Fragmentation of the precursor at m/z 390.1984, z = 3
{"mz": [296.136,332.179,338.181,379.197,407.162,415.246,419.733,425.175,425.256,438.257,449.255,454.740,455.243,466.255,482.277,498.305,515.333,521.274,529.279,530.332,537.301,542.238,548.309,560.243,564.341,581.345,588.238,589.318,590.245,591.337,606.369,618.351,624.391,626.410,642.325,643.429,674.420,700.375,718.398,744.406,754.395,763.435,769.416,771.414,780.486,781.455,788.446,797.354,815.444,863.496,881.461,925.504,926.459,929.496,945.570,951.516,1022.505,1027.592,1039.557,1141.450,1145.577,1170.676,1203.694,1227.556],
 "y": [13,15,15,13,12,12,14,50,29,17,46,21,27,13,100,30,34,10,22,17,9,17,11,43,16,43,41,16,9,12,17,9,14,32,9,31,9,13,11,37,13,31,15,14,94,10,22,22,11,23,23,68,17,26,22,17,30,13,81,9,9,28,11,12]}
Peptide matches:
1) HSAEYVGHLR, confident
Matched intensity: 24%; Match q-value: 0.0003; Protein's organism: Homo sapiens; Neutral mass: 1167.573 Da; Order not fixed by the main ion series: H1-A3, H8-R10
Peak identities: y4+ at 482.277; b4+ at 425.175; y5+ at 581.345; a5+ at 560.243; b5+ at 588.238; y6+ at 744.406; y3+ at 425.256; b3+ at 296.136; b4-H2O+ at 407.162

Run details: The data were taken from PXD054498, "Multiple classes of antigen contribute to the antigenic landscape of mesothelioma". Taxon: Homo sapiens. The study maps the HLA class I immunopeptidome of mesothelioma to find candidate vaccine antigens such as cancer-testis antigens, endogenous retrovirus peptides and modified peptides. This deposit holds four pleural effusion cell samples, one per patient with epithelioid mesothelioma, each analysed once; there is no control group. Measurement was carried out with no protease digestion. Recorded on Bruker Daltonics timsTOF series.